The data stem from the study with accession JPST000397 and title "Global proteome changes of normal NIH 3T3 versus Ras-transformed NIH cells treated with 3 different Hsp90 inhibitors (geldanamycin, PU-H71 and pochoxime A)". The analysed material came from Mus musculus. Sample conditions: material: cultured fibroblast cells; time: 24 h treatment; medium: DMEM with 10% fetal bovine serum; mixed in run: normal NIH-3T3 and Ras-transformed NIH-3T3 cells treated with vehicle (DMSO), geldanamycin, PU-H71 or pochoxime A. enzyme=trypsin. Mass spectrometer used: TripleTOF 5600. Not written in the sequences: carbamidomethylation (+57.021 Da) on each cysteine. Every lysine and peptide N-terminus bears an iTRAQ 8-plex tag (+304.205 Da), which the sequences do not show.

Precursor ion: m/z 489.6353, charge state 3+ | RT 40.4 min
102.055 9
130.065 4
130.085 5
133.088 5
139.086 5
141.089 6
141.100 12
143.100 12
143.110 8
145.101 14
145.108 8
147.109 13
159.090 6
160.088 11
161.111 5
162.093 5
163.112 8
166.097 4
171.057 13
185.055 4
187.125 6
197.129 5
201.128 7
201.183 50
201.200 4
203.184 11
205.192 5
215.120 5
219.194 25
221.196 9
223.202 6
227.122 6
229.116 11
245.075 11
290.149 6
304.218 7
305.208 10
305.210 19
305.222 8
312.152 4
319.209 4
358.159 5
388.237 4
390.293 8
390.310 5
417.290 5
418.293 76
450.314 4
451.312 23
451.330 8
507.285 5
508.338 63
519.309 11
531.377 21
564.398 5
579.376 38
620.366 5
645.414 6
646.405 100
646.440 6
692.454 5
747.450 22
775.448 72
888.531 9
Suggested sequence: LLDELAGK
Match confidence: 99%
Mods: only the fixed ones
Elemental formula: C52[13C]14H115N15[15N]2O19
Calculated monoisotopic mass: 1465.8966 Da
Error: -8.5 ppm
Taxon: Mus musculus
Order not shown by the fragments: none
Matched peaks: {"y1": 451.31, "y2": 508.34, "y3": 579.38, "y4": 692.45, "b1": 418.29, "b2": 531.38, "b3": 646.41, "b4": 775.45, "b5": 888.53, "a4": 747.45, "LD internal": 229.12, "DE internal": 245.08, "LDE internal": 358.16, "immonium E": 102.06, "whole tag": 305.21}